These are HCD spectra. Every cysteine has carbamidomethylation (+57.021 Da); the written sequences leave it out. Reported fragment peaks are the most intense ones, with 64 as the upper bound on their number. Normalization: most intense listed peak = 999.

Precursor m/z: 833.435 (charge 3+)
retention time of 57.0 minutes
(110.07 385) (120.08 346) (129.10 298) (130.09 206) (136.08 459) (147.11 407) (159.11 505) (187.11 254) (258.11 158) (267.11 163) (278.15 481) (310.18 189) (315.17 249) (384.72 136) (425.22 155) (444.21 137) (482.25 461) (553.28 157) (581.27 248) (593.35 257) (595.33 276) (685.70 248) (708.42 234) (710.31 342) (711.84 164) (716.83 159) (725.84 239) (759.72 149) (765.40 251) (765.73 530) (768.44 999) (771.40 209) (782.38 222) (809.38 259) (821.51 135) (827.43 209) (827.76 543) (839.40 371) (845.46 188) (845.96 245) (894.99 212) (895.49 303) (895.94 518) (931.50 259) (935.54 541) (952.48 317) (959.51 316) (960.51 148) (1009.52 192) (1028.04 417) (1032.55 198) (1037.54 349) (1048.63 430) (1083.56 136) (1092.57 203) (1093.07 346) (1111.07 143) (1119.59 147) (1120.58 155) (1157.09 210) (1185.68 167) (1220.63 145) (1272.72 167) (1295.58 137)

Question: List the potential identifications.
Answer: SVQEHEVTSQTSHLNLLLGFMK (firm)

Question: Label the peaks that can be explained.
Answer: immonium H at 110.07; immonium F at 120.08; y1-H2O at 129.10; y1-NH3 at 130.09; y1 at 147.11; a2 at 159.11; b2 at 187.11; internal QE at 258.11; internal EH at 267.11; y2 at 278.15; b3 at 315.17; y3 at 425.22; b4 at 444.21; y4 at 482.25; a5 at 553.28; b5 at 581.27; y10++ at 593.35; y5 at 595.33; y6 at 708.42; b6 at 710.31; b13-H2O++ at 716.83; b13++ at 725.84; y20+++ at 771.40; b14++ at 782.38; b7 at 809.38; y7 at 821.51; parent-H2O+++ at 827.43; parent-NH3+++ at 827.76; b15++ at 839.40; y15++ at 845.46; y15++ 13C at 845.96; y16++ at 894.99; y16++ 13C at 895.49; b16++ at 895.94; y8 at 935.54; b17++ at 952.48; y17++ at 959.51; y18++ at 1028.04; b19++ at 1037.54; y9 at 1048.63; y19-H2O++ at 1083.56; y19++ at 1092.57; y19++ 13C at 1093.07; b20++ at 1111.07; y10 at 1185.68; y11 at 1272.72; b12-H2O at 1295.58